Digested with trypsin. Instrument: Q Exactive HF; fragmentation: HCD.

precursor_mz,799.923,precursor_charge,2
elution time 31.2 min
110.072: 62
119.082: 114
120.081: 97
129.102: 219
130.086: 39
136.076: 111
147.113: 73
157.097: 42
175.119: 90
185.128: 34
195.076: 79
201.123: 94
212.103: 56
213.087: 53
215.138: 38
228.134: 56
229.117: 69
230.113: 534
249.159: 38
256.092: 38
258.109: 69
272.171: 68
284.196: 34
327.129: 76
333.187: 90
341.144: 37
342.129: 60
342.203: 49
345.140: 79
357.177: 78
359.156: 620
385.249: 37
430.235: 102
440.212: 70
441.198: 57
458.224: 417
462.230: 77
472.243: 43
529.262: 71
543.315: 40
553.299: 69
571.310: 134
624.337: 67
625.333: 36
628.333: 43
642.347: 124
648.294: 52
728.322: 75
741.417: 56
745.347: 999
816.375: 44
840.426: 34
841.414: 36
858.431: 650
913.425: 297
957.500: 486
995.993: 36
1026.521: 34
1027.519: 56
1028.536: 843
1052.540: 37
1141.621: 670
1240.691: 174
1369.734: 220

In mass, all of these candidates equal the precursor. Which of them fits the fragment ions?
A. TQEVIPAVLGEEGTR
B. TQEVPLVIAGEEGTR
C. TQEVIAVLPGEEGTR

Answer: C
Matched b and y ions per candidate: 12 for A, 11 for B and 17 for C.

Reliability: 99%
Peak identities: 175.119 -> y1; 185.128 -> internal IA; 201.123 -> internal EV-28; 212.103 -> b2-18; 213.087 -> b2-17; 229.117 -> internal EV; 230.113 -> b2; 258.109 -> internal QE; 284.196 -> internal VIA; 333.187 -> y3; 341.144 -> b3-18; 342.129 -> b3-17; 342.203 -> internal EVI; 357.177 -> internal QEV; 359.156 -> b3; 440.212 -> b4-18; 441.198 -> b4-17; 458.224 -> b4; 462.230 -> y4; 543.315 -> a5; 553.299 -> b5-18; 571.310 -> b5; 624.337 -> b6-18; 642.347 -> b6; 648.294 -> y6; 728.322 -> y7-17; 741.417 -> b7; 745.347 -> y7; 840.426 -> y8-18; 858.431 -> y8; 957.500 -> y9; 1028.536 -> y10; 1141.621 -> y11; 1240.691 -> y12; 1369.734 -> y13